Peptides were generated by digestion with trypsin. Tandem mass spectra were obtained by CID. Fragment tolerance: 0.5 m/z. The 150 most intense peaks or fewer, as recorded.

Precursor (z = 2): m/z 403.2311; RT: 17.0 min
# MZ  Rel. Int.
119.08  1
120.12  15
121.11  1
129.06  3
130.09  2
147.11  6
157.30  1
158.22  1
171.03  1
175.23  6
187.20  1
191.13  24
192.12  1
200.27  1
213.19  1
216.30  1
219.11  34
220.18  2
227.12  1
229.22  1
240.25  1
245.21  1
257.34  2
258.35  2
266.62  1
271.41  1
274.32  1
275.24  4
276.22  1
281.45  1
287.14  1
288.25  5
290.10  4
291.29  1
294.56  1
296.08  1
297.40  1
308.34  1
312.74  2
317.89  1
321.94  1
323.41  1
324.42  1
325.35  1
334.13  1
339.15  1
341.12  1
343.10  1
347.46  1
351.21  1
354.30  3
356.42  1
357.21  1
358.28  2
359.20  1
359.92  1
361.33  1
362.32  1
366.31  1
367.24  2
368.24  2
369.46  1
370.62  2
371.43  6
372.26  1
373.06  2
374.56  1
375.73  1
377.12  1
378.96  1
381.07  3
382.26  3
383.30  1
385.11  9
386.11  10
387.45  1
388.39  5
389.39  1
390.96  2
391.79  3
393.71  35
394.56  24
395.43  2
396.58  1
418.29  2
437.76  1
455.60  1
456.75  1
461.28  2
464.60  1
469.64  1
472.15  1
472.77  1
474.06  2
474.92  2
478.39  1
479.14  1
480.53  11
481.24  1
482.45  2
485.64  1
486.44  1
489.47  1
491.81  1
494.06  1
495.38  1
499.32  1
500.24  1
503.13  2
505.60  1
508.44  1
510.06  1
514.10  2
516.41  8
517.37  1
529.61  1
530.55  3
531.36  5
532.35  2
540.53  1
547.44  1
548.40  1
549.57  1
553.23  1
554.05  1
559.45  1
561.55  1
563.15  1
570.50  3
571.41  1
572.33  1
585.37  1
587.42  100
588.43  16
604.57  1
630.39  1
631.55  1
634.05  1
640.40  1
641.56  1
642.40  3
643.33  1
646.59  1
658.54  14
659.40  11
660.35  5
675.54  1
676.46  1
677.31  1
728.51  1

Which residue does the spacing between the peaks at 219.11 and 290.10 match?
Measured gap 70.99 versus residue mass 71.04: a match to alanine (A).

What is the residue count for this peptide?
Residue count: 7.

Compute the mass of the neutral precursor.
It comes to 804.448 Da, via (m/z − 1.00728) × 2.

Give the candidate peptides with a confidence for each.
{"FAAQLQK": "99%"}

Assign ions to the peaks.
147.11 -> y1 | 275.24 -> y2 | 388.39 -> y3 | 516.41 -> y4 | 587.42 -> y5 | 658.54 -> y6 | 219.11 -> b2 | 290.10 -> b3 | 531.36 -> b5 | 642.40 -> b6-NH3 | 191.13 -> a2 | 389.39 -> y3 isotope | 517.37 -> y4 isotope | 532.35 -> b5 isotope | 588.43 -> y5 isotope | 643.33 -> b6-NH3 isotope

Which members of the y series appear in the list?
y1, y2, y3, y4, y5 and y6.

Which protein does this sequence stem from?
Vacuolar protein sorting-associated protein 13A (A0A8W8NVU0), residues 986 to 992; it is shared, with other genes numbering 3.